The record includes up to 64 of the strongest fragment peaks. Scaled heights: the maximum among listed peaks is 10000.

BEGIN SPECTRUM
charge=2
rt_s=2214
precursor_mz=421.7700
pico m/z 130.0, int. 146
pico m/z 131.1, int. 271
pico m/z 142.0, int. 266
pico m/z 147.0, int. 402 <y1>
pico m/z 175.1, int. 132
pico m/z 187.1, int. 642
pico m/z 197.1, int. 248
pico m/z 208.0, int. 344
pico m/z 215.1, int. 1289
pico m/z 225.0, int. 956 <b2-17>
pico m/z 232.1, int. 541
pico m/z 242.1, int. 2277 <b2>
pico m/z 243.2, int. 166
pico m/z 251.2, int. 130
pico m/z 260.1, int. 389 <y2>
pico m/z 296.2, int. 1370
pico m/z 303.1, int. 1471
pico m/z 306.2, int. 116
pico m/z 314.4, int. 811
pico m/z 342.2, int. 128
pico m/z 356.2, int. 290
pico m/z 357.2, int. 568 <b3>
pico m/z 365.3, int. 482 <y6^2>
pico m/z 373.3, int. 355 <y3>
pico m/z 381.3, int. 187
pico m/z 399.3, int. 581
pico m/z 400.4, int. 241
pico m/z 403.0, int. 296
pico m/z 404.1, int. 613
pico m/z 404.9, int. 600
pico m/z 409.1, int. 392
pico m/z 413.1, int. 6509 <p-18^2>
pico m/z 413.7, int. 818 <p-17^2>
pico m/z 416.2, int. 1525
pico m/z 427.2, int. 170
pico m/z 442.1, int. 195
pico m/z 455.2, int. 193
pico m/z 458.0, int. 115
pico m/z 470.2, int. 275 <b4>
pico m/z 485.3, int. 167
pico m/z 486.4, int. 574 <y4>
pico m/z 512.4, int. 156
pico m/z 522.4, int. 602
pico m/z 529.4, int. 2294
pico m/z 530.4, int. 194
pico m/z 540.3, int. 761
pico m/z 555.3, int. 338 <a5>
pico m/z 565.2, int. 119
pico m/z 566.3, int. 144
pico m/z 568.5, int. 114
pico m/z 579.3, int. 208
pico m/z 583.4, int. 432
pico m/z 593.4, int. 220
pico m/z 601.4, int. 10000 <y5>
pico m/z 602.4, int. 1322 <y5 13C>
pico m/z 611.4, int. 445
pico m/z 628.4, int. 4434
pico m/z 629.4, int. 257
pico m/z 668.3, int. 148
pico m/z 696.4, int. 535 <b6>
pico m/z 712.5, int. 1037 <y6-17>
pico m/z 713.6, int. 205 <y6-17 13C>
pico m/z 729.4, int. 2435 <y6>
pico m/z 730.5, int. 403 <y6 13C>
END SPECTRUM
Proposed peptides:
- LQDILIK - 0.99
Modified residues: none; Formula: C39H71N9O11; Theoretical neutral mass: 841.5273 Da; Intensity explained: 55%; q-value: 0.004; Neutral mass: 841.525 Da

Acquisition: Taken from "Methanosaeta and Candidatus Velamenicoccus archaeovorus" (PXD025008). The sample: run type: fraction series; organism: Methanosaeta and Candidatus Velamenicoccus archaeovorus (enrichment culture); material: cells; medium: methanogenic medium with limonene as carbon source; extract: 10 000 S pellet (10kS cells); fraction: gel slice 04. The proteins were cleaved with trypsin. Fragment spectra were generated by CID and measured on LTQ Orbitrap Velos. Expect fragment mass errors of up to 0.5 m/z.